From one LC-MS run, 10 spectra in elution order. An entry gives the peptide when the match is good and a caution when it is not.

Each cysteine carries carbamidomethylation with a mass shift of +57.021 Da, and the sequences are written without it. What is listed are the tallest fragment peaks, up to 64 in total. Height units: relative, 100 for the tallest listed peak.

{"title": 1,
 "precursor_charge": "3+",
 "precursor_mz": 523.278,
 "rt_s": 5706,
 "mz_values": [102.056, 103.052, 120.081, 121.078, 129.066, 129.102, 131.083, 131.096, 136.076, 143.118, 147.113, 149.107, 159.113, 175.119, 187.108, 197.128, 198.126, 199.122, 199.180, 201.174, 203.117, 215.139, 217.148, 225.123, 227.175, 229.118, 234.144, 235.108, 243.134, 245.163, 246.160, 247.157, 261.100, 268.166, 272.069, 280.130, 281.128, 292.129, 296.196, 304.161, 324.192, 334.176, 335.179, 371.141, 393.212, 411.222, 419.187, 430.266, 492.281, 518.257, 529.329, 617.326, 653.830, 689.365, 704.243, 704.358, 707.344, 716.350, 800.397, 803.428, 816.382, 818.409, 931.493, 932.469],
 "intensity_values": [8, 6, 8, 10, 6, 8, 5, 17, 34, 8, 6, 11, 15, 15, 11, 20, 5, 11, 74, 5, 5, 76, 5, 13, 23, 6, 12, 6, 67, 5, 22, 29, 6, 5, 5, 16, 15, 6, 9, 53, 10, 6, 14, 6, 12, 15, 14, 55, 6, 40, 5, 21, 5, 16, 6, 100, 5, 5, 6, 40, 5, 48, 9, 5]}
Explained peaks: none
Candidate peptides: no reliable match

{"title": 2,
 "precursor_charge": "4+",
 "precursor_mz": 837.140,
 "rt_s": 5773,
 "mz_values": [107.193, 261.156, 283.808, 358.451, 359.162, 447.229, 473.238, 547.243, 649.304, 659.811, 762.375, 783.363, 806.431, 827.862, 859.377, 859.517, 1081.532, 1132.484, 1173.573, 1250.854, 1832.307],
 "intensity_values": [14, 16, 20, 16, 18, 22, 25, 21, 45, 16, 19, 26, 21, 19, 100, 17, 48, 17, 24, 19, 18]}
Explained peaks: 261.156: y2 +NK, 473.238: y4 +PD, 859.377: y16(2+), 1132.484: y22(2+), 806.431: b7, 447.229: b8(2+) +S, 1081.532: b10 +ST, 359.162: y3-NH3
Candidate peptides:
  RPPQQQASSTPSSFGAPPMGEPSEPDAHPDNK as its M+1 isotope: tentative

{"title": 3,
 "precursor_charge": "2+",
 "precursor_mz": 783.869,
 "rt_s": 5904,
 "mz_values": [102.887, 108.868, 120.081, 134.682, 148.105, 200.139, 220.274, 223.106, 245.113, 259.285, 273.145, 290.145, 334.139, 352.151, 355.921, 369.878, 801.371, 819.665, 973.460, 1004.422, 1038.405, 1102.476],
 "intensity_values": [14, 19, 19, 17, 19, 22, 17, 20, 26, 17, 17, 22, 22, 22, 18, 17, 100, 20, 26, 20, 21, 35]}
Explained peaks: 290.145: y2 +DR, 801.371: y7, 973.460: y9 +TA, 352.151: b3 +SYT, 334.139: b3-H2O, 223.106: a2
Candidate peptides:
  SYTLETAPTPTDDR: fairly confident
Molecular formula: C66H103N17O27
Order taken from the database: S1-T3, L4-E5, T6-A7, P8-D12, D13-R14

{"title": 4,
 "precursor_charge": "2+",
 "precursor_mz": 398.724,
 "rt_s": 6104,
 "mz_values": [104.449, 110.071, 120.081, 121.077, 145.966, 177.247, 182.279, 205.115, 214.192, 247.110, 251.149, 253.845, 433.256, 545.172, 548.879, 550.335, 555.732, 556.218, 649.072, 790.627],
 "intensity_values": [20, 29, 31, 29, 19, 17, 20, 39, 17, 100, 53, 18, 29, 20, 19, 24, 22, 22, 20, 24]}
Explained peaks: none
Candidate peptides: no confident match

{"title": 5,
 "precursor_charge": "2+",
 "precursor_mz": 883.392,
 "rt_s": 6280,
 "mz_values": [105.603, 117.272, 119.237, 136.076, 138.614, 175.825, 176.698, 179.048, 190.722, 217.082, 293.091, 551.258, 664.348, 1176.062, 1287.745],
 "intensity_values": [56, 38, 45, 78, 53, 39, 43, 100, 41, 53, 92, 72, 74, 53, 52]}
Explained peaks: 179.048: y1 +C, 293.091: y2 +N, 551.258: b5, 664.348: b6 +I, 217.082: internal ES, 136.076: immonium Y
Candidate peptides:
  AHDVQIVTESEYTNC: fairly confident
Molecular formula: C73H112N20O29S
Order taken from the database: A1-Q5, V7-T13

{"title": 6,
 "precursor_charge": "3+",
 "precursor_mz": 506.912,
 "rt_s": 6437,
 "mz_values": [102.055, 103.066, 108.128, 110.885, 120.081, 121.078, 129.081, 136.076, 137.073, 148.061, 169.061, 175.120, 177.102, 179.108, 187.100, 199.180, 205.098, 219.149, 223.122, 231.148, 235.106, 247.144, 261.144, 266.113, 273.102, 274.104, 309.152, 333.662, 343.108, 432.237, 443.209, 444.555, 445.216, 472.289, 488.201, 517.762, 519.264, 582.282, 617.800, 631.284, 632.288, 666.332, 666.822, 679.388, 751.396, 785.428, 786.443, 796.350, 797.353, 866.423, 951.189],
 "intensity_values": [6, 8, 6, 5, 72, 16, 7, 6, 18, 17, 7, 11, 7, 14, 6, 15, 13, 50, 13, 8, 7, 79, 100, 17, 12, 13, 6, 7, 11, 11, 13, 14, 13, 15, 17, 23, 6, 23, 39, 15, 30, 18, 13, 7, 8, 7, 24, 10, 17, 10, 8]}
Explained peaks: 175.120: y1 +R, 432.237: y3 +AW, 519.264: y4 +S, 666.332: y5 +F, 517.762: y8(2+) +RPD, 582.282: y9(2+) +E, 617.800: y10(2+) +A, 444.555: y11(3+) +P, 169.061: b2-H2O, 266.113: b3-H2O, 102.055: a1, 120.081: immonium F
Candidate peptides:
  EGPAERPDFSAWR as its M+1 isotope: confident
Molecular formula: C67H96N20O21
Order taken from the database: E1-G2, R6-D8, A11-W12

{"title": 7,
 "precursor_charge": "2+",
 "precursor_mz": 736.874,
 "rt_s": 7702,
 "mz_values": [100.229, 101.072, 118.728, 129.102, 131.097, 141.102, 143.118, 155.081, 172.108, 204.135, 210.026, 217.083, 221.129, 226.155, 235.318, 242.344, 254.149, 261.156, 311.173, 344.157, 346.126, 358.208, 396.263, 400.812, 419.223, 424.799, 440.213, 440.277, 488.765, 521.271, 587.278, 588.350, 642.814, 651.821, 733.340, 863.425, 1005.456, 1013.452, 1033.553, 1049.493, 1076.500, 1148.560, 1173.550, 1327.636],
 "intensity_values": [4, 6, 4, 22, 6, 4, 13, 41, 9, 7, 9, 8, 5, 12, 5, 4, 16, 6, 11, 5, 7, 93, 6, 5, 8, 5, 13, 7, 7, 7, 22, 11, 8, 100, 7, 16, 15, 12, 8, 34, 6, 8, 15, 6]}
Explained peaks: 204.135: y2 +GK, 261.156: y3 +G, 358.208: y4 +P, 521.271: y5 +Y, 863.425: y9, 1049.493: y11 +GE, 1148.560: y12 +V, 651.821: y14(2+) +PG, 129.102: y1-H2O, 642.814: y14-H2O(2+), 143.118: a2, 155.081: internal PG, 254.149: internal PGV, 311.173: internal PGVG, 440.213: internal PGVGE
Candidate peptides:
  GLPGVGEGGDLYPGGK: confident
Molecular formula: C65H101N17O22
Order taken from the database: G1-L2, P3-G4, G6-E7, G8-L11, G15-K16

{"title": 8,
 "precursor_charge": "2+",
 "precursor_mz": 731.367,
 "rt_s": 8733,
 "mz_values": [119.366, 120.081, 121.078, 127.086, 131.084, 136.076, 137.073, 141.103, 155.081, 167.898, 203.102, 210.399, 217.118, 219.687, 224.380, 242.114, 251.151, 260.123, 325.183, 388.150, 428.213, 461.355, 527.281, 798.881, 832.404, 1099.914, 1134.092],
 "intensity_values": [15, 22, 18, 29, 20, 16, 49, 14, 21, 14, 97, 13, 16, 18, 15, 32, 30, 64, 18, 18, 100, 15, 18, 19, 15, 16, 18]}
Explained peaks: 203.102: y2 +PS, 260.123: y3 +G, 428.213: y5 +PA, 527.281: y6 +V, 242.114: y3-H2O, 127.086: internal GP-CO, 155.081: internal GP, 136.076: immonium Y
Candidate peptides:
  YATGNDIISVPAGPS: fairly confident
Molecular formula: C64H100N16O23
Order taken from the database: Y1-S9, P11-A12, P14-S15

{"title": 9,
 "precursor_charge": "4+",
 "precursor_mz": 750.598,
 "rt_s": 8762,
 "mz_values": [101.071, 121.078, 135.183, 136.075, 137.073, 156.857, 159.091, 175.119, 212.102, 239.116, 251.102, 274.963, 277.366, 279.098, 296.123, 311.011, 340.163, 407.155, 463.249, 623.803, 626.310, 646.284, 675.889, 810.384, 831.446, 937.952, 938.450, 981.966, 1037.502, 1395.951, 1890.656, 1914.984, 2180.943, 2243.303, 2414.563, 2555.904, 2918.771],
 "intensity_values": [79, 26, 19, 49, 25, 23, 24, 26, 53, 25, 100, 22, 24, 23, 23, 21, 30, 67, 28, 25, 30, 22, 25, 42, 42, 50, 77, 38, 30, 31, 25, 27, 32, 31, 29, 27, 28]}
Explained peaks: 175.119: y1 +R, 831.446: y7, 623.803: y10(2+) +YHD, 937.952: y15(2+), 810.384: y20(3+), 279.098: b2 +DY, 407.155: b3 +Q, 251.102: a2, 340.163: internal PNQ, 101.071: immonium Q, 136.075: immonium Y, 159.091: immonium W, 938.450: y15(2+) M+1
Candidate peptides:
  DYQYPNQQSPTMLWYHDHTFGITR as its M+1 isotope: fairly confident
Molecular formula: C136H188N36O40S
Order taken from the database: D1-Y2, P5-S9, P10-W14, Y15-D17, H18-T23

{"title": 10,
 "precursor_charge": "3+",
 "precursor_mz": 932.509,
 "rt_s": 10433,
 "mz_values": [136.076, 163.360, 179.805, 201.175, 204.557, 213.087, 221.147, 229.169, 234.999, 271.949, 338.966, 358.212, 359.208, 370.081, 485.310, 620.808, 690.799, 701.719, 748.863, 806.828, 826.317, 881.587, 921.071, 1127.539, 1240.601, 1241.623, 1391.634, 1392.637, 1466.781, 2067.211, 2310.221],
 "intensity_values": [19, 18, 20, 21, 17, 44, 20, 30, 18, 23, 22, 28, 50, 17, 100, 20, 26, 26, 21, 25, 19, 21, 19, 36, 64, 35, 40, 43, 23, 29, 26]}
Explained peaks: 485.310: y4, 881.587: y8, 1127.539: b9, 1240.601: b10 +I, 620.808: b10(2+), 2310.221: b21, 136.076: immonium Y
Candidate peptides:
  LRDEIEQDQIPDIYGGALALVPIQK as its M+1 isotope: tentative

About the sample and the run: The sample comes from Physcomitrium patens. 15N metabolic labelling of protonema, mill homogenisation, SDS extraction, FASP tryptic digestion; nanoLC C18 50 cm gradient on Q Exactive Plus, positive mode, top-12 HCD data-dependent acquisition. Sample conditions: material: protonema; treatment: low light; mixed genotypes: wild type background (plastid roGFP2 sensor line) and gr1 knockout. The protease used was trypsin. The technique used to fragment the peptides was HCD.